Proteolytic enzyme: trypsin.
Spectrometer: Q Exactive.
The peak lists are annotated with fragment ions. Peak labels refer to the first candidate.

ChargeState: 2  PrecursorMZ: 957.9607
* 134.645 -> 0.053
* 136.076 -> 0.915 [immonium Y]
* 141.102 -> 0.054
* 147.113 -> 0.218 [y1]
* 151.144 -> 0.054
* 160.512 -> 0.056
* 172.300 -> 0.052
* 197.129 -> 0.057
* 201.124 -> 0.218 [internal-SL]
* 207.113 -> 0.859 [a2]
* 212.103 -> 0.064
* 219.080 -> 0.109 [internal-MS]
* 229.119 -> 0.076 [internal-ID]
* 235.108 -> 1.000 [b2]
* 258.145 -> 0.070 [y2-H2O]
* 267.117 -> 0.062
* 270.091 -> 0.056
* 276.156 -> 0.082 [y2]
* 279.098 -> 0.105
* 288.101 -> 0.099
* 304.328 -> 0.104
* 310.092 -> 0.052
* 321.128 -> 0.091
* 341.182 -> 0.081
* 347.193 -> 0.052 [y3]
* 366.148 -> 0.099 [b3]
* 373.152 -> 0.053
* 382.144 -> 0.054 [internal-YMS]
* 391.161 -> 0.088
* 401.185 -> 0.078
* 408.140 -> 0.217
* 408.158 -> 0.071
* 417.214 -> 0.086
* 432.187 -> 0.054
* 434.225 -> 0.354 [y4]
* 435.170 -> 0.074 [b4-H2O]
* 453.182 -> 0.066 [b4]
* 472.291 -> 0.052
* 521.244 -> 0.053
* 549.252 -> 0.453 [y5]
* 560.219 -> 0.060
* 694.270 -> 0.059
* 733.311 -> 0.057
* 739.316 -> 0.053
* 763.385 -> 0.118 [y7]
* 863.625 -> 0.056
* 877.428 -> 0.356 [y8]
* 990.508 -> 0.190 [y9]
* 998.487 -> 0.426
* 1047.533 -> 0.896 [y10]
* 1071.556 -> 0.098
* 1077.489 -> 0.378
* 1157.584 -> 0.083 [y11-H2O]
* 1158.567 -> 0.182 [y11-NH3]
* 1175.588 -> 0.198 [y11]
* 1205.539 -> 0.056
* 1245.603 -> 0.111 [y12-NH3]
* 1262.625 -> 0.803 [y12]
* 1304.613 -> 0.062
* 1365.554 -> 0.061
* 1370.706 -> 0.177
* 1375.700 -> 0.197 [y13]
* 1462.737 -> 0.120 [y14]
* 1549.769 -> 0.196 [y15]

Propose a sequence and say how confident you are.
AYMSSLSQGLNTIDSAEK (high)

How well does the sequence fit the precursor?
Since the calculated m/z is 957.9593, the error works out to +1.5 ppm.

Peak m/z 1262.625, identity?
mz=1262.625; ion=y12; description=the last 12 residues (SQGLNTIDSAEK), charge 1+